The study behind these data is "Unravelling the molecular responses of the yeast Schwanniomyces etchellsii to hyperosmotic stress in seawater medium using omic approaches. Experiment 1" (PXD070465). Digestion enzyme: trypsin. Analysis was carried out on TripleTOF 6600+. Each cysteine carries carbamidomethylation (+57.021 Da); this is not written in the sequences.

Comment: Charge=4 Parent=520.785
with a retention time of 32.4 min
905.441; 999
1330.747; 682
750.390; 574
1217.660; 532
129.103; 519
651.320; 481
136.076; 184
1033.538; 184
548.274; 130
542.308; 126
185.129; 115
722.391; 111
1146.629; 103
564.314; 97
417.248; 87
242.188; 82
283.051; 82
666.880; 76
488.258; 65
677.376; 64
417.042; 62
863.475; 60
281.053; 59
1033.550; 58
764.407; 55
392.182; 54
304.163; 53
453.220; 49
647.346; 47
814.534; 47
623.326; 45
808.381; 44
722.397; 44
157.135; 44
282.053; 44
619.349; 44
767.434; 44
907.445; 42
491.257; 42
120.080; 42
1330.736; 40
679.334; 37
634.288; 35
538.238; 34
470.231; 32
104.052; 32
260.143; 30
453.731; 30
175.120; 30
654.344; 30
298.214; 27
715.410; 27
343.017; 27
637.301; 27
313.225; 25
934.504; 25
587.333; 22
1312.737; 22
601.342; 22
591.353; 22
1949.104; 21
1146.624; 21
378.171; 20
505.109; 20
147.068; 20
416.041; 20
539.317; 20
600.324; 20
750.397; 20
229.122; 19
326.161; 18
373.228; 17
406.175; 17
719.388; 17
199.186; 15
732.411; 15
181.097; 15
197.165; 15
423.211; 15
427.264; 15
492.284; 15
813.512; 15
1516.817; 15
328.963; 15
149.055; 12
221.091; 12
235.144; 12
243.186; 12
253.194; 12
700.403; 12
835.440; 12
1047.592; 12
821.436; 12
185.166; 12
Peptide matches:
- MKLDYVLALKPEDFLER, 99%
Modifications: none
Elemental formula: C96H154N22O27S
Explained intensity: 58%
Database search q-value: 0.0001
Neutral mass: 2079.111 Da
Stretches of unproven order: none
Ions assigned:
104.052 imm. M
120.080 imm. F
136.076 imm. Y
157.135 internal LA-CO
175.120 y1
185.129 internal LA
242.188 internal KL
260.143 b2
298.214 internal LAL
304.163 y2
313.225 internal ALK
326.161 b5^2
373.228 b3
392.182 internal LDY
417.248 y3
453.220 y7^2
488.258 b4
564.314 y4
600.324 y10-H2O^2
623.326 a5
634.288 b5-NH3
651.320 b5
679.334 y5
715.410 y12^2
722.397 a6
750.390 b6
750.397 b13-NH3^2
808.381 y6
863.475 b7
905.441 y7
934.504 b8
1033.538 y8
1047.592 b9
1146.624 y9
1217.660 y10
1312.737 y11-H2O
1330.736 y11
1516.817 b13
1949.104 y16